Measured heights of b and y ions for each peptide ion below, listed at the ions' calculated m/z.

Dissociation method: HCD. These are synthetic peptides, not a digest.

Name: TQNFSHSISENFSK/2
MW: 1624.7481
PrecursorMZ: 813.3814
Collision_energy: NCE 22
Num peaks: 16
230.114 36 b(2)
234.145 42 y(2)
344.156 14 b(3)
381.213 11 y(3)
491.225 15 b(4)
495.256 19 y(4)
698.828 100 y(12)^2
711.331 46 y(6)
715.316 16 b(6)
911.447 51 y(8)
915.432 33 b(8)
1048.506 38 y(9)
1131.506 36 b(10)
1135.538 59 y(10)
1392.618 14 b(12)
1396.649 14 y(12)

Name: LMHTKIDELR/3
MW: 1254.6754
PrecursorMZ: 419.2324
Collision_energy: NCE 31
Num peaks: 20
175.119 36 y(1)
245.132 7 b(2)
288.203 68 y(2)
306.170 4 b(5)^2
323.182 2 y(5)^2
382.191 16 b(3)
387.229 8 y(6)^2
417.246 58 y(3)
420.226 1 b(7)^2
437.753 24 y(7)^2
483.238 5 b(4)
506.283 100 y(8)^2
532.273 89 y(4)
541.289 1 b(9)^2
571.803 37 y(9)^2
611.333 8 b(5)
645.357 63 y(5)
773.452 56 y(6)
874.499 74 y(7)
1011.558 2 y(8)

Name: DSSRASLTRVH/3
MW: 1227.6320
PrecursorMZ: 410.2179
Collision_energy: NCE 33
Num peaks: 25
156.077 77 y(1)
203.066 9 b(2)
223.603 3 b(4)^2
255.145 13 y(2)
256.651 11 y(4)^2
259.122 2 b(5)^2
302.638 2 b(6)^2
313.193 6 y(5)^2
356.709 4 y(6)^2
392.227 2 y(7)^2
411.246 18 y(3)
446.199 16 b(4)
470.278 6 y(8)^2
487.754 53 b(9)^2
512.294 100 y(4)
513.794 88 y(9)^2
517.237 9 b(5)
537.289 6 b(10)^2
557.310 75 y(10)^2
604.269 41 b(6)
625.378 23 y(5)
712.410 16 y(6)
717.353 7 b(7)
783.447 13 y(7)
818.400 2 b(8)

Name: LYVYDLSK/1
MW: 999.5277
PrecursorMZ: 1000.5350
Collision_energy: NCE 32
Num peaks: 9
147.113 12 y(1)
234.145 39 y(2)
277.155 100 b(2)
347.229 78 y(3)
376.223 59 b(3)
462.256 63 y(4)
625.319 46 y(5)
654.313 26 b(5)
724.388 33 y(6)

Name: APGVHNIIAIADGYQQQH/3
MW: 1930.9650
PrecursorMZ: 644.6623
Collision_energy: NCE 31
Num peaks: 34
156.077 26 y(1)
169.097 2 b(2)
226.119 1 b(3)
270.630 2 y(4)^2
284.135 11 y(2)
288.648 3 b(6)^2
325.187 1 b(4)
345.190 16 b(7)^2
352.162 4 y(5)^2
401.732 50 b(8)^2
412.194 18 y(3)
437.251 42 b(9)^2
438.186 3 y(7)^2
462.246 4 b(5)
473.704 4 y(8)^2
493.793 7 b(10)^2
530.246 2 y(9)^2
540.253 21 y(4)
576.289 11 b(6)
586.825 2 b(12)^2
615.336 1 b(13)^2
689.373 39 b(7)
703.316 15 y(5)
760.337 36 y(6)
802.457 39 b(8)
873.494 100 b(9)
875.364 46 y(7)
946.401 44 y(8)
986.578 18 b(10)
1057.615 4 b(11)
1059.485 7 y(9)
1130.522 9 y(10)
1172.642 2 b(12)
1229.664 3 b(13)

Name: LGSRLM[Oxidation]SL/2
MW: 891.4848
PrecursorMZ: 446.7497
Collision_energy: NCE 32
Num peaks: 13
132.102 19 y(1)
171.113 12 b(2)
219.134 24 y(2)
337.686 3 b(6)^2
366.169 2 y(3)
381.202 2 b(7)^2
414.246 13 b(4)
527.330 7 b(5)
635.354 3 y(5)
674.365 25 b(6)
722.387 23 y(6)
761.397 28 b(7)
779.408 100 y(7)

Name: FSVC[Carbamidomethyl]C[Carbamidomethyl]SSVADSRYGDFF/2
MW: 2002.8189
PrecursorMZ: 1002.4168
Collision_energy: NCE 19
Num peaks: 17
313.155 11 y(2)
494.207 13 b(4)
804.367 11 y(6)
835.832 68 y(14)^2
846.343 49 b(15)^2
885.367 33 y(15)^2
891.400 47 y(7)
919.877 39 b(16)^2
1006.427 43 y(8)
1077.464 100 y(9)
1113.434 16 b(10)
1176.532 27 y(10)
1263.564 33 y(11)
1350.596 36 y(12)
1356.567 18 b(12)
1510.627 28 y(13)
1670.657 23 y(14)